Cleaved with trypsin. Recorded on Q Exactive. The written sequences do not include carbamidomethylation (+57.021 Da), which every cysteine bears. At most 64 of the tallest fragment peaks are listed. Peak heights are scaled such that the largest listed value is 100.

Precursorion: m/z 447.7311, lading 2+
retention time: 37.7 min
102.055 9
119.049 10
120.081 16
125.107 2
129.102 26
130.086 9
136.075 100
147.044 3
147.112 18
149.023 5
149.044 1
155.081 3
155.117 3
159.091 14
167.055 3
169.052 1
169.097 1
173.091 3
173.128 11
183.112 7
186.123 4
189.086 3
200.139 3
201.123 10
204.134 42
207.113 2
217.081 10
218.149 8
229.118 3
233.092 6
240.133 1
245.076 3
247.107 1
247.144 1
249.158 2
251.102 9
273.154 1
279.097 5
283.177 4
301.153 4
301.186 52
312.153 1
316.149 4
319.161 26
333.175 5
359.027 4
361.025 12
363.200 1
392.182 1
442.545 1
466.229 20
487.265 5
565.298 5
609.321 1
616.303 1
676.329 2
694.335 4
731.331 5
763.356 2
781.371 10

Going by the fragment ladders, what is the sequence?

For precursor m/z 447.7311 and charge 2+: neutral mass 893.448 Da.

From the C-terminus, the y series, with water plus one proton (19.018) as its origin:
y1 147.112: +128.094 = K
y2 204.134: +57.022 = G
y3 319.161: +115.027 = a mass that would fit D
y4 466.229: +147.068 = F
y5 565.298: +99.069 = V
y6 694.335: +129.037 = E
y7 781.371: +87.036 = S
Subtracting the last y ion from MH+: 113.08 = L/I

These steps get as far as LSEVF[gap 115.027]GK, leaving the gaps open. L stands for leucine or isoleucine, which have the same mass.

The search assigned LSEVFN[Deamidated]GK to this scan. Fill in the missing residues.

- N[Deamidated]: calculated 115.027, observed 115.027
Its calculated mass is 893.449 Da, and the precursor gives 893.448.

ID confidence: 0.99
Fragment matches: 147.112 y1, 204.134 y2, 319.161 y3, 466.229 y4, 565.298 y5, 694.335 y6, 781.371 y7, 201.123 b2, 129.102 y1-18, 130.086 y1-17, 186.123 y2-18, 676.329 y6-18, 763.356 y7-18, 183.112 b2-18, 312.153 b3-18, 173.128 a2, 316.149 internal SEV, 102.055 imm(E), 120.081 imm(F)